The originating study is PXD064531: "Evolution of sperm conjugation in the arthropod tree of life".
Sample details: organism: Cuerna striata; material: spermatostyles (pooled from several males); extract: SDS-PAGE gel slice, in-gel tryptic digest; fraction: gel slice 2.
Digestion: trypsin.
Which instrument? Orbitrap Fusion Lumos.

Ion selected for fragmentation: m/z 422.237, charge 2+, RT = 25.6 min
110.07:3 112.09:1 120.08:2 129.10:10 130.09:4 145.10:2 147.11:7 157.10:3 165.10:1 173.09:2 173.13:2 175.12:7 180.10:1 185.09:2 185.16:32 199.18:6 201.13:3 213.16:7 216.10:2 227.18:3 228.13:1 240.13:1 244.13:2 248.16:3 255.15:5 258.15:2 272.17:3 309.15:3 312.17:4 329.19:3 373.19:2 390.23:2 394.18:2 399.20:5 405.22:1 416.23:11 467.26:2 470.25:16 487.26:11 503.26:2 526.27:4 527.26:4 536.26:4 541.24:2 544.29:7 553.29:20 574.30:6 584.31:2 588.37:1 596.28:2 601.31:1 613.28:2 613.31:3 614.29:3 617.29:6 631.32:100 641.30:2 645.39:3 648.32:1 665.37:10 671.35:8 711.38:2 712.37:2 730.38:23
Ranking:
#1 LVSQSGPR	99%
Matched intensity: 55% | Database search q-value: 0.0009 | Observed mass: 842.459 Da | Order not shown by the fragments: none
Annotation: {"112.09": "immonium R-NH3", "175.12": "y1", "185.16": "a2", "213.16": "b2", "216.10": "SQ internal", "255.15": "y2-NH3", "272.17": "y2", "312.17": "y3-NH3", "329.19": "y3", "399.20": "y4-NH3", "416.23": "y4", "527.26": "y5-NH3", "544.29": "y5", "613.31": "y6-H2O", "614.29": "y6-NH3", "631.32": "y6", "712.37": "y7-H2O", "730.38": "y7"}